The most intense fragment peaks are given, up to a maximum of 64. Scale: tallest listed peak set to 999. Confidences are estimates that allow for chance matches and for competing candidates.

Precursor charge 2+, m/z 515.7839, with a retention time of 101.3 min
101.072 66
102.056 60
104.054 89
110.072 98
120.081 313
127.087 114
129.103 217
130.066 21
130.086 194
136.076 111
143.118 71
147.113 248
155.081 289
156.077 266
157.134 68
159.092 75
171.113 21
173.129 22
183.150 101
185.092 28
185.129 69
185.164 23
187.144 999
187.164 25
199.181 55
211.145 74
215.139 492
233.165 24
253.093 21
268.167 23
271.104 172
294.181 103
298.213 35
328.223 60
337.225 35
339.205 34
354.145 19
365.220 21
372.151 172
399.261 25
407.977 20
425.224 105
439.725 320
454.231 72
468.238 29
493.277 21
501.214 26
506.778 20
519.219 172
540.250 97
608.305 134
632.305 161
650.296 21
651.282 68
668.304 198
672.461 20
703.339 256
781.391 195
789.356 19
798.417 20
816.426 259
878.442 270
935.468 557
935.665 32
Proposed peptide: TLLALFTDH
Chance of being right: 0.99
Modifications: none
Chemical formula: C48H75N11O14
Backbone bonds with an ion: 7 of 8
Marked peaks: 110.072 imm H, 120.081 imm F, 156.077 y1+, 157.134 internal LA-CO, 185.129 internal LA, 187.144 a2+, 215.139 b2+, 253.093 y2-H2O+, 271.104 y2+, 298.213 internal LLA, 328.223 b3+, 372.151 y3+, 399.261 b4+, 501.214 y4-H2O+, 506.778 p-H2O++, 519.219 y4+, 632.305 y5+, 703.339 y6+, 798.417 y7-H2O+, 816.426 y7+

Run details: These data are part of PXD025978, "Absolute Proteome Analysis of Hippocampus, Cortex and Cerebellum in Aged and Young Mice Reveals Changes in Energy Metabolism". Origin (species): Mus musculus. Sample conditions: strain: C57BL/10J; extract: SDS lysate, MED FASP LysC and trypsin digest. Proteins were proteolysed with trypsin. The measurements used Q Exactive HF as the mass spectrometer and HCD for fragmentation.